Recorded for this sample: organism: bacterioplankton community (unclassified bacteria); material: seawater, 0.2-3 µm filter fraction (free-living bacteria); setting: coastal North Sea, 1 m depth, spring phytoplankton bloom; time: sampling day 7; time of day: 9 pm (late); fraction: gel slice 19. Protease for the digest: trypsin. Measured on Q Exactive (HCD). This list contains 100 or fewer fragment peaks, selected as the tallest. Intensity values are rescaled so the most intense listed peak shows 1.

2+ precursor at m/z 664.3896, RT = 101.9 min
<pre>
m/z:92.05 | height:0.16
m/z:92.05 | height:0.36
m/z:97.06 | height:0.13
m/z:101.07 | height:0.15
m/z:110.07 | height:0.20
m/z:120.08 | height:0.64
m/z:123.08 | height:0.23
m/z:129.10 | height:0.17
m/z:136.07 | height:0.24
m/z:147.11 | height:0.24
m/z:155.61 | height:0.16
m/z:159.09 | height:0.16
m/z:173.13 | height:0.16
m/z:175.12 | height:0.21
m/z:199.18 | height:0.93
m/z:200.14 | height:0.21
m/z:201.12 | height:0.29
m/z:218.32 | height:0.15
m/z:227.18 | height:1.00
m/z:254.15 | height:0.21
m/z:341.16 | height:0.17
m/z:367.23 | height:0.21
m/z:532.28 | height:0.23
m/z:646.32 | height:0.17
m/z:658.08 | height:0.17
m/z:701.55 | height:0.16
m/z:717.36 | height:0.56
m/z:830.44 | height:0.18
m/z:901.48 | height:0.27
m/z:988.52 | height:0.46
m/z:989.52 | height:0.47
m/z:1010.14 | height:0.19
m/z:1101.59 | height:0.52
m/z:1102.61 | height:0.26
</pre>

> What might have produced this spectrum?
LLLSAIANWQAK
Match confidence: 99%

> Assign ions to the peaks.
147.11 y1, 532.28 y4, 646.32 y5, 717.36 y6, 830.44 y7, 901.48 y8, 988.52 y9, 1101.59 y10, 227.18 b2, 129.10 y1-H2O, 200.14 y2-H2O, 201.12 y2-NH3, 199.18 a2, 101.07 imm. Q, 159.09 imm. W, 989.52 y9 M+1

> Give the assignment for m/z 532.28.
The annotation at m/z 532.28 is y4, which stands for the last 4 residues (WQAK), charge 1+.

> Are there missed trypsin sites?
There are none.

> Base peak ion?
It is b2 at m/z 227.18: the first 2 residues (LL), charge 1+.